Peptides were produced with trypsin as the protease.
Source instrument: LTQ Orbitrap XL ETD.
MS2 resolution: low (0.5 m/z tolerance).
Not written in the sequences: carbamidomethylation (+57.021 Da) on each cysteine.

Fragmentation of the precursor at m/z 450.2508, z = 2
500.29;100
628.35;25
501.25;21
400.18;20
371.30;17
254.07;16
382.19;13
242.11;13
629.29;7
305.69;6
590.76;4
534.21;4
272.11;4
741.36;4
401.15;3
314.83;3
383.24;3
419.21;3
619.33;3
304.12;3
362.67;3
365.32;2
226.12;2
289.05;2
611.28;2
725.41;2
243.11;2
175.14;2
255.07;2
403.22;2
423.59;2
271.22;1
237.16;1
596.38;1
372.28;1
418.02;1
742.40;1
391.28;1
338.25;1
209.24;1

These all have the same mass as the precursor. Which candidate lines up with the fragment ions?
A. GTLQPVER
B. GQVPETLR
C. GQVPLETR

Select A (GTLQPVER).

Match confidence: 99%
Peak labels: 242.11: y4-H2O^2 or y4-NH3^2; 254.07: b3-H2O; 272.11: b3; 304.12: y2; 305.69: y5-H2O^2; 314.83: y5^2; 371.30: y6^2; 382.19: b4-H2O; 400.18: b4; 401.15: b4 iso1; 403.22: y3; 500.29: y4; 501.25: y4 iso1; 628.35: y5; 629.29: y5 iso1; 741.36: y6; 742.40: y6 iso1